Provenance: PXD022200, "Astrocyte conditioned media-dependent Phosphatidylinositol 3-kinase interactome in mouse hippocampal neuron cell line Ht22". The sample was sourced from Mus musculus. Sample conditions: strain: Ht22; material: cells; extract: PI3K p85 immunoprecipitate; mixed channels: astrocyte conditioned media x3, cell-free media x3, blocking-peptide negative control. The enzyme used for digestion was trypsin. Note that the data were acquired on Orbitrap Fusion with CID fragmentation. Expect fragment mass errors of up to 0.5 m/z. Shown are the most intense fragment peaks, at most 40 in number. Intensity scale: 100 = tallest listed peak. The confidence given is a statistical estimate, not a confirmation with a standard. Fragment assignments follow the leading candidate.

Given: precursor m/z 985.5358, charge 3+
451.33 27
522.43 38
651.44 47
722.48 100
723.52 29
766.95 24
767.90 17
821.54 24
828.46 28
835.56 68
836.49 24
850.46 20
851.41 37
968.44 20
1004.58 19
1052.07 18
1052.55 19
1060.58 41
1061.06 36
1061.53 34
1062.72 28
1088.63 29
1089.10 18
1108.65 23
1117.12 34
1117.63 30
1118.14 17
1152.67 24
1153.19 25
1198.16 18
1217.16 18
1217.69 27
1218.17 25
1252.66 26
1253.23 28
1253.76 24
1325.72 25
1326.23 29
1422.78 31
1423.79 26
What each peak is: {"451.33": "y1", "522.43": "y2", "651.44": "y3", "722.48": "y4", "835.56": "y5", "1062.72": "y7", "766.95": "y12++", "1198.16": "y17++", "1422.78": "b10", "1060.58": "b17++", "1117.12": "b18++", "1152.67": "b19++", "1217.16": "b20++", "1252.66": "b21++", "1089.10": "y15-H2O++", "723.52": "y4 isotope", "836.49": "y5 isotope", "1423.79": "b10 isotope"}
Assignment: NGFIQSLK(itraq8)DDPSQSANLLAEAK(itraq8), probability 90%
Mods: an iTRAQ 8-plex tag on K8 and an iTRAQ 8-plex tag on K22 | Formula: C115[13C]14H212N34[15N]2O42 | Mass error: -3.9 ppm | Intensity explained: 53% | Protein match: Immunoglobulin G-binding protein A (spa, P38507) | Neutral mass: 2953.586 Da